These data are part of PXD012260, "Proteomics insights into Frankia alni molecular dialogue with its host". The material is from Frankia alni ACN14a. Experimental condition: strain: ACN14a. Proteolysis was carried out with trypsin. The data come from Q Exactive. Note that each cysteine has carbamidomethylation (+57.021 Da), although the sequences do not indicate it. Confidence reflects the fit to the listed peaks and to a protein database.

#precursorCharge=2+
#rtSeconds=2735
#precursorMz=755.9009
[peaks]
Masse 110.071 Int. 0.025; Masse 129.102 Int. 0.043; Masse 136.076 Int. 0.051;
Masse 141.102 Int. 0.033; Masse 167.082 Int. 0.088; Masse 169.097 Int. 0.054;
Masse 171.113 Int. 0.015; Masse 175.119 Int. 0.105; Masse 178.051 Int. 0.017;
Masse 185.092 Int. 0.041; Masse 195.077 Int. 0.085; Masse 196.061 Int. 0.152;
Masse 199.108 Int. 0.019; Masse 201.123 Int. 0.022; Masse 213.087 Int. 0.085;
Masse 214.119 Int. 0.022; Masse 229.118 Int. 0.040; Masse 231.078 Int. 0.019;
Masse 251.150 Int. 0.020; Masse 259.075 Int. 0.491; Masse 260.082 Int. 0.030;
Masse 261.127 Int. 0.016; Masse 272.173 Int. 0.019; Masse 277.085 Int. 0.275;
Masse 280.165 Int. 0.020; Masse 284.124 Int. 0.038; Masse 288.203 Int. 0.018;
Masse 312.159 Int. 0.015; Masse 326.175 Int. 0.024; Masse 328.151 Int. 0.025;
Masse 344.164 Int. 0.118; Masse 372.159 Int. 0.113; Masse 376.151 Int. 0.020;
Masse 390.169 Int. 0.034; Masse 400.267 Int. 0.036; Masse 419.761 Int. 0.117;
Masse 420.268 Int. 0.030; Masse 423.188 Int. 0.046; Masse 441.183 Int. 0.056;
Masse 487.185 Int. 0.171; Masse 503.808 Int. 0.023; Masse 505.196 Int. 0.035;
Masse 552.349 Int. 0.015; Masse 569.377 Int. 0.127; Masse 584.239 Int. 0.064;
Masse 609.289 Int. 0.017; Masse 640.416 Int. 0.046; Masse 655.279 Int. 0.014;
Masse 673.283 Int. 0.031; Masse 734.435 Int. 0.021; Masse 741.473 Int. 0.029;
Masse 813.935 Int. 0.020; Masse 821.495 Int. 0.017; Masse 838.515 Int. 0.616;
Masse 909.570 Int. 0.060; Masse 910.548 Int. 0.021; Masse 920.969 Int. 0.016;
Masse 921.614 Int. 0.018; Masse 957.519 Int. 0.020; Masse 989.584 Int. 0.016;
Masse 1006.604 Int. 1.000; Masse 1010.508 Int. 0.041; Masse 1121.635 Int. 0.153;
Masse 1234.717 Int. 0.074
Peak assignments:
y10	1006.604
y8	838.515
b2-H2O	259.075
b2	277.085
b4-H2O	487.185
y11	1121.635
y5	569.377
y8 2+	419.761
b3-H2O	372.159
y1	175.119
b2-CH4SO	213.087
y12	1234.717
b5-H2O	584.239
int(PA)	169.097
y6	640.416
int(ID)	229.118
int(DPA)	284.124
b4	505.196
b3	390.169
int(PA-CO)	141.102
b6	673.283
y10 2+	503.808
int(ID-CO)	201.123
int(M(+15.99)ID)	376.151
int(PT)	199.108
y2	288.203
b6-CH4SO	609.289
y8-NH3	821.495
int(M(+15.99)I)	261.127
y10-NH3	989.584
int(PT-CO)	171.113
y5-NH3	552.349
b6-H2O	655.279
Candidate: EM(+15.99)IDPAPTAPLAIR
Confidence: firm
Next best: n/a
Modifications: oxidation on M2; Molecular formula: C66H111N17O21S; Calculated mass: 1509.7861 Da; Cleavages seen: 8 of 13; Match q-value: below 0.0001; Taxon: Frankia alni; Measured neutral mass: 1509.787 Da